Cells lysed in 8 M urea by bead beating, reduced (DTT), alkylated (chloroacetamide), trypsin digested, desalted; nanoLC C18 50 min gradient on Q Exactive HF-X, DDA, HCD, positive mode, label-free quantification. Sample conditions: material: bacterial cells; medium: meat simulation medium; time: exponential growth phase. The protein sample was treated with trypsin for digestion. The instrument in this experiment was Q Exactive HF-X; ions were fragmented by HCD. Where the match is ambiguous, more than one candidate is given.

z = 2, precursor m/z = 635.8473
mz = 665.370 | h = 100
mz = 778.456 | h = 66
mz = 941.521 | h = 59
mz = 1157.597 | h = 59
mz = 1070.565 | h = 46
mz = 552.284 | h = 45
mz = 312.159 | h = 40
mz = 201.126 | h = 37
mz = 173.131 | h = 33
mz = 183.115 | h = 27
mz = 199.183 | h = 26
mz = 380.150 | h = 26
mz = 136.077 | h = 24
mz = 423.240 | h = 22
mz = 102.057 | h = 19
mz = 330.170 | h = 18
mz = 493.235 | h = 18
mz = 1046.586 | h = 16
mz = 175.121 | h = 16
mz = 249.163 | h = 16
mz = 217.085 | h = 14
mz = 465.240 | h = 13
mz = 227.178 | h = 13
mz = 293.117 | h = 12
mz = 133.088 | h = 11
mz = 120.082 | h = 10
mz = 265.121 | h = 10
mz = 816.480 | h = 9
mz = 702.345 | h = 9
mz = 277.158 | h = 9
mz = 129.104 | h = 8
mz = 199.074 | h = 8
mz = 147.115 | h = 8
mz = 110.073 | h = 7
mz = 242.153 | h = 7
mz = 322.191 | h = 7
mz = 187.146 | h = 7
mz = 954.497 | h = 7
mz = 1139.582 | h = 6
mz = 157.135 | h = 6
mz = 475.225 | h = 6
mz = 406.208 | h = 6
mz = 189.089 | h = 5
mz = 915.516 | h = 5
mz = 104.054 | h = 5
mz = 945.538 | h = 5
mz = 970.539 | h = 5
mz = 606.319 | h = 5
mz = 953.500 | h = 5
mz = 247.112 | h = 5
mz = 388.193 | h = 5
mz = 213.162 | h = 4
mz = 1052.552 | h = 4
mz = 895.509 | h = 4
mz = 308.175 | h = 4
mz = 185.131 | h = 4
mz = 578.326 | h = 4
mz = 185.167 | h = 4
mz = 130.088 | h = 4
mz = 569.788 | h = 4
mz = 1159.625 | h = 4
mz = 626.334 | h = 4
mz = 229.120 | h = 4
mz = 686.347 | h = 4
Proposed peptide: ISEYILETFR
Certainty: confident
Mods: none; Molecular formula: C59H91N13O18; Calculated monoisotopic mass: 1269.6605 Da; Precursor error: +15.4 ppm; Bond coverage: 9 of 9; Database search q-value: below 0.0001; Measured neutral mass: 1269.680 Da; Residues the ladder does not order: none
Ions assigned:
102.06  Imm-E
120.08  Imm-F
136.08  Imm-Y
173.13  a2
175.12  y1
183.12  b2-H2O
189.09  SE-CO internal
199.07  SE-H2O internal
199.18  IL-CO internal
201.13  b2
217.09  SE internal
227.18  IL internal
249.16  YI-CO internal
265.12  EY-CO internal
277.16  YI internal
293.12  EY internal
312.16  b3-H2O
322.19  y2
330.17  b3
380.15  SEY internal
423.24  y3
465.24  a4
475.23  b4-H2O
493.24  b4
552.28  y4
578.33  a5
606.32  b5
665.37  y5
778.46  y6
941.52  y7
1052.55  y8-H2O
1070.57  y8
1139.58  y9-H2O
1157.60  y9